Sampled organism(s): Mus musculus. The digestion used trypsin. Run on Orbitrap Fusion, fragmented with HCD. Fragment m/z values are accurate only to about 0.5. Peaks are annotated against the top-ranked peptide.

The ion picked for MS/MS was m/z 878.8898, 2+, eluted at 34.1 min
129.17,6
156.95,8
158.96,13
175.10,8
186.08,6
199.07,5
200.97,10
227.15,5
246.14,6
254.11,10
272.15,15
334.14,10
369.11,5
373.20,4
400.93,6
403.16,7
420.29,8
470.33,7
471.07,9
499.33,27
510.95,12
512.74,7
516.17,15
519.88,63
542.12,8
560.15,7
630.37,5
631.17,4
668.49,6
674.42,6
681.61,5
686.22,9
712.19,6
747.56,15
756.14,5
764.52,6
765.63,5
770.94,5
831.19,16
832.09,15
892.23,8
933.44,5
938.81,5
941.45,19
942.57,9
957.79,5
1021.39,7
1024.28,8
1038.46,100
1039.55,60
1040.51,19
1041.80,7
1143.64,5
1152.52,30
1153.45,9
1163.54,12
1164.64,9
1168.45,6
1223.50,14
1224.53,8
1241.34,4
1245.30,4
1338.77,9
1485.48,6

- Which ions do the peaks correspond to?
  175.10: y1 +R | 246.14: y2 +A | 470.33: y4 +SH | 941.45: y8 | 471.07: y8 2+ | 1038.46: y9 +P | 519.88: y9 2+ | 1152.52: y10 +N | 1223.50: y11 +A | 1338.77: y12 +D | 200.97: b2 +EA | 272.15: b3 +A | 1021.39: y9-NH3 | 510.95: y9-H2O 2+ | 254.11: b3-H2O | 516.17: b5-H2O | 942.57: y8 13C | 1039.55: y9 13C | 1153.45: y10 13C | 1224.53: y11 13C

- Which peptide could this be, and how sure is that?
  EAAFDANPPQMDSHAR
Match probability: 0.99
Close rivals: none

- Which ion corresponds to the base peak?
  That's y9 at m/z 1038.46, in other words the last 9 residues (PPQMDSHAR), charge 1+.

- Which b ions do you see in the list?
  b2 and b3.

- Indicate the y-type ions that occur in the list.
  y1, y2, y4, y8, y9, y10, y11 and y12.

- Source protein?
  EP300 interacting inhibitor of differentiation 2B (Eid2b, E9Q2Y0), residues 119 to 134.